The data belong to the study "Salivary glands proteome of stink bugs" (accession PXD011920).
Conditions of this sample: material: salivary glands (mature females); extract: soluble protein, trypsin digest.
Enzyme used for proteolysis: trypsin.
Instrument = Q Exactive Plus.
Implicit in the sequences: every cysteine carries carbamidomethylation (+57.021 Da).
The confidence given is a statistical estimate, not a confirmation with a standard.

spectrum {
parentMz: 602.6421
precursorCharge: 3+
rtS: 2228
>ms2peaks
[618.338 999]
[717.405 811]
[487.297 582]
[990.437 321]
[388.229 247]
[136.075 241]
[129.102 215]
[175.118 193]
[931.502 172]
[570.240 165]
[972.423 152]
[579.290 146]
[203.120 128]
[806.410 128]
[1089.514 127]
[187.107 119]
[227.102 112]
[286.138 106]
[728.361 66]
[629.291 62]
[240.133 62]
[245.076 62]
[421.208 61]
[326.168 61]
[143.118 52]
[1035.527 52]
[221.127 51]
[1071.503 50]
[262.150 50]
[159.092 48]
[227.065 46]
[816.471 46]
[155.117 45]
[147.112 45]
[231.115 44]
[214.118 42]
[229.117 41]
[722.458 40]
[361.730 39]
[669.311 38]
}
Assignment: EKYPEVEDVVMVNVR, probability 0.99
Monoisotopic mass: 1804.9029 Da; Error: +0.8 ppm; Explained intensity: 81%; Cleavages seen: 8 of 14; Residues whose order the peaks leave open: E1-Y3, P4-E7, N13-V14
Assignments: 136.075 -> imm(Y) | 175.118 -> y_1 | 203.120 -> internal VM-CO | 214.118 -> internal VN | 227.065 -> internal ED-H2O | 227.102 -> internal PE | 229.117 -> internal EV | 231.115 -> internal VM | 240.133 -> b_2-H2O | 245.076 -> internal ED | 326.168 -> internal PEV | 388.229 -> y_3 | 421.208 -> b_3 | 487.297 -> y_4 | 570.240 -> internal PEVED | 618.338 -> y_5 | 629.291 -> b_5-H2O | 669.311 -> internal PEVEDV | 717.405 -> y_6 | 728.361 -> b_6-H2O | 816.471 -> y_7 | 931.502 -> y_8 | 972.423 -> b_8-H2O | 990.437 -> b_8 | 1071.503 -> b_9-H2O | 1089.514 -> b_9